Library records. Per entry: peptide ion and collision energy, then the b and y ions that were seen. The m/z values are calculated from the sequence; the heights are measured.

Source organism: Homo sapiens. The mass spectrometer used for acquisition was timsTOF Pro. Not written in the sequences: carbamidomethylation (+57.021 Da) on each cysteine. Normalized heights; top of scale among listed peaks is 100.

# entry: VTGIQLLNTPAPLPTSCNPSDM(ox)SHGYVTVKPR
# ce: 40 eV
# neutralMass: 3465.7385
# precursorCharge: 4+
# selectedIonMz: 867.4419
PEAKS
1180.062 45 y21(2+); 1108.636 49 b11; 1074.994 100 y19(2+); 1056.595 54 y9; 975.943 90 y17(2+); 940.546 58 b9
862.515 36 y7; 852.412 69 y15(2+); 839.499 53 b8; 795.391 93 y14(2+); 725.456 49 b7; 699.451 99 y6
612.372 38 b6

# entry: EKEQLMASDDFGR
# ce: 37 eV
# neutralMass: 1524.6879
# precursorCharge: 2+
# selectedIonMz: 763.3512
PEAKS
1268.558 59 y11; 1139.515 35 y10; 1011.456 65 y9; 898.372 91 y8; 830.408 35 b7; 767.332 100 y7
759.371 37 b6; 696.295 77 y6; 628.330 28 b5; 609.263 32 y5; 515.246 58 b4; 494.236 37 y4
387.187 36 b3; 258.145 47 b2

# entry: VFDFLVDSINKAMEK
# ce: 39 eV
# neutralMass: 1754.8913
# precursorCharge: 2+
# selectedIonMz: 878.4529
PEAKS
1349.710 66 b12; 1134.582 64 y10; 1035.514 65 y9; 721.392 95 b6; 720.371 81 y6; 622.324 58 b5
478.233 17 y4; 407.196 100 y3

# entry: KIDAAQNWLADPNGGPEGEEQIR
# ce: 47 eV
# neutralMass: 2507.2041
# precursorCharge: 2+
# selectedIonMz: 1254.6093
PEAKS
1468.666 77 y14; 1282.602 45 y12; 1040.552 84 b9; 927.468 64 b8; 674.347 100 y5

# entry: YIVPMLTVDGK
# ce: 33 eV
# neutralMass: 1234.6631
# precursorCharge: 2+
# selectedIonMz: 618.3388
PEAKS
1072.607 2 y10; 959.523 30 y9; 860.455 100 y8; 818.448 3 b7; 763.402 20 y7; 632.361 25 y6
604.316 4 b5; 519.277 27 y5; 473.276 4 b4; 418.230 13 y4; 376.223 10 b3; 319.161 4 y3
277.155 15 b2

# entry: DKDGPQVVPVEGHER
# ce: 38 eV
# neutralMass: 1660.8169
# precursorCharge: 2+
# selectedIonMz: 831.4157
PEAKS
1418.702 44 y13; 1303.675 5 y12; 1246.654 52 y11; 1035.547 27 b10; 1021.543 45 y9; 922.474 40 y8
839.426 35 b8; 823.406 56 y7; 740.357 40 b7; 498.242 100 y4

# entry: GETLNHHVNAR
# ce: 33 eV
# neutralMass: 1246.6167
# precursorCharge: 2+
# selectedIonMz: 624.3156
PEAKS
1073.512 23 b10; 1061.560 55 y9; 960.512 55 y8; 888.432 28 b8; 847.428 27 y7; 733.385 100 y6
652.305 52 b6; 596.326 37 y5; 459.267 57 y4; 401.203 72 b4; 360.199 60 y3

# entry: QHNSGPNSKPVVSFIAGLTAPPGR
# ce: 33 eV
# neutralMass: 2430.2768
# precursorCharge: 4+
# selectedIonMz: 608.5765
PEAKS
952.557 16 y10; 950.444 12 b9; 839.473 47 y9; 822.349 17 b8; 768.436 43 y8; 740.371 36 b14(2+)
735.317 19 b7; 711.415 33 y7; 666.836 34 b13(2+); 598.331 36 y6; 573.786 24 b11(2+); 524.221 31 b5
497.283 100 y5; 467.200 14 b4; 426.246 36 y4; 329.193 12 y3

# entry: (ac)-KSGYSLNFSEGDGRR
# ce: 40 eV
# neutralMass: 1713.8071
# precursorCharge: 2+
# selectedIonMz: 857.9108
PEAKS
1400.655 68 y12; 1237.592 58 y11; 1150.560 42 y10; 1037.476 58 y9; 923.433 72 y8; 792.389 64 b7
678.346 65 b6; 565.262 39 b5; 478.230 70 b4; 315.166 42 b3; 258.145 100 b2

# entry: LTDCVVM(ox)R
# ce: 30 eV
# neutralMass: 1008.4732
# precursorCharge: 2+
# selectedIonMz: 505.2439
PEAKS
896.396 91 y7; 795.349 80 y6; 680.322 100 y5; 520.291 90 y4; 490.197 100 b4; 421.223 98 y3

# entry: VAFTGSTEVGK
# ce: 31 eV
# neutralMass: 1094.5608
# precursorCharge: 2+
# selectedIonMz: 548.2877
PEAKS
996.500 37 y10; 925.463 63 y9; 793.373 14 b8; 778.394 100 y8; 677.346 98 y7; 664.330 8 b7
620.325 24 y6; 563.282 3 b6; 533.293 21 y5; 432.245 9 y4; 419.229 11 b4; 318.181 12 b3
303.203 11 y3